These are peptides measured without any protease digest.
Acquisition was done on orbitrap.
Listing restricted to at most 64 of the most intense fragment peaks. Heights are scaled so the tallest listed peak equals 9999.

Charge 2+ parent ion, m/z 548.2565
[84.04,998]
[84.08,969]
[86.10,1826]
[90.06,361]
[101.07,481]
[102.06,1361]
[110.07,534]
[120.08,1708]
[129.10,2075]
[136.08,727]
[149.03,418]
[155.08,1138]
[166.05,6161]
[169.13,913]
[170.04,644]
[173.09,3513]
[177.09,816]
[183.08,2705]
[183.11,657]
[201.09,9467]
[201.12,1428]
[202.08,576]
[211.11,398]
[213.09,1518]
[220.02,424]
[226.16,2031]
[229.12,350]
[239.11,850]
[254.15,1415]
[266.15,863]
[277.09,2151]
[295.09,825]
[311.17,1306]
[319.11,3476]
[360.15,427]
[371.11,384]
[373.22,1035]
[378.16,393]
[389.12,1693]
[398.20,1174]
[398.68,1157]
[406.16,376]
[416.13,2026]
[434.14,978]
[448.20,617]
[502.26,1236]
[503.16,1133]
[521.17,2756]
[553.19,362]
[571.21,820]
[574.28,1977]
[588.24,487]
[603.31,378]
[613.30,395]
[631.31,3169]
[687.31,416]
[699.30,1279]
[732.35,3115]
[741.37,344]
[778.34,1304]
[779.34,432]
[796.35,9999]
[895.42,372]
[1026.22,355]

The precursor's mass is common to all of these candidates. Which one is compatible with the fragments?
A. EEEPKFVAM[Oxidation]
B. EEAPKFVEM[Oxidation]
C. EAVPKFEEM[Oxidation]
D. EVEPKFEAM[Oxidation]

Which one? C, EAVPKFEEM[Oxidation].

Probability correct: 0.99
Fragment matches: immonium E-18 (84.04); immonium K-17 (84.08); a(1) (102.06); immonium F (120.08); y(1) (166.05); a(2) (173.09); b(2)-18 (183.08); b(2) (201.09); internal PK (226.16); b(5)-18^2 (254.15); y(2)-18 (277.09); y(2) (295.09); internal PKF (373.22); y(6)^2 (398.68); internal FEE (406.16); internal PKFE (502.26); y(4)-18 (553.19); y(4) (571.21); internal PKFEE (631.31); y(5) (699.30); y(6)-64 (732.35); y(6)-18 (778.34); y(6)-17 (779.34); y(6) (796.35); y(7) (895.42)